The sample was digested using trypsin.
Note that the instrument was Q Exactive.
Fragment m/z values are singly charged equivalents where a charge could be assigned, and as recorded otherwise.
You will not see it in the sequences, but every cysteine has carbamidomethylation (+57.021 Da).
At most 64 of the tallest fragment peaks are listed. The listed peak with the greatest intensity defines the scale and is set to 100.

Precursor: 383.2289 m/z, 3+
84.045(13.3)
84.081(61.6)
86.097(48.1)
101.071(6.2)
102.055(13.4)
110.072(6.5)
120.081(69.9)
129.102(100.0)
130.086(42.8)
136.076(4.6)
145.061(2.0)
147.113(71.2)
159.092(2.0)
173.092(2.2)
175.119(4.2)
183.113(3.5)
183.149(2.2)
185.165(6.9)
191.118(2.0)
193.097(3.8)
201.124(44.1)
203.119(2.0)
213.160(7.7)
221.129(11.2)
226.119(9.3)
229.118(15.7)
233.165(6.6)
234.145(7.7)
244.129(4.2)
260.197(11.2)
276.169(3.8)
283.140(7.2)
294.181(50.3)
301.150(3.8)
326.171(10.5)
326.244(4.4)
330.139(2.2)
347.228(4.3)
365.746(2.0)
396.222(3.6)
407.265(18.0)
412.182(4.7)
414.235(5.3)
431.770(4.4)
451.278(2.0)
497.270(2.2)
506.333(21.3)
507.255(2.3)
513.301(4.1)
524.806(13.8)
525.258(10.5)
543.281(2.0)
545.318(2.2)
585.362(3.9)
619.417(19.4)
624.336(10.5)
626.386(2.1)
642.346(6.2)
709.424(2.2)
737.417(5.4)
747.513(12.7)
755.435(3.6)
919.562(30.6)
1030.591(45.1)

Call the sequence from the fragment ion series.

Precursor m/z 383.2289 at 3+ works out to 1146.665 Da neutral mass.

Start at 19.018 (water plus a proton) and follow the y series from the C-terminus:
y1 147.113: +128.095 = K
y2 294.181: +147.068 = F
y3 407.265: +113.084 = L/I
y4 506.333: +99.068 = V
y5 619.417: +113.084 = L/I
y6 747.513: +128.096 = K
y8 919.562: +172.049 = possibly D + G (order not shown)
Interval from the last y ion to the full peptide (MH+): 228.11 = possibly D + L/I, or E + V, or M + P (order not shown)

b series | from N-terminus | start H+ (1.007):
b2 229.118: +228.111 = possibly D + L/I, or E + V, or M + P (order not shown)
b? 642.346: +413.228 = a stretch that the mass alone does not identify

From these steps alone: [228.111][172.049]KLVLFK. L = Leu or Ile.

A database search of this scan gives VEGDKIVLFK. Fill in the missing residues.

The gap of 228.111 is VE, calculated 228.111.
The gap of 172.049 is GD, calculated 172.048.
Its calculated mass is 1146.665 Da, and the precursor gives 1146.665.

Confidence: very strong
Annotation: y1 = 147.113, y2 = 294.181, y3 = 407.265, y4 = 506.333, y5 = 619.417, y6 = 747.513, y7^2 = 431.770, y8 = 919.562, y9^2 = 524.806, b2 = 229.118, b6 = 642.346, y1-H2O = 129.102, y1-NH3 = 130.086, y2-H2O = 276.169, y6-NH3^2 = 365.746, y8-H2O^2 = 451.278, y9-H2O = 1030.591, b6-H2O = 624.336, a2 = 201.124, IV-CO internal = 185.165, IV internal = 213.160, DK internal = 244.129, GDK internal = 301.150, IVL internal = 326.244, GDKI internal = 414.235, immonium E-H2O = 84.045, immonium K-NH3 = 84.081, immonium L/I = 86.097, immonium E = 102.055, immonium F = 120.081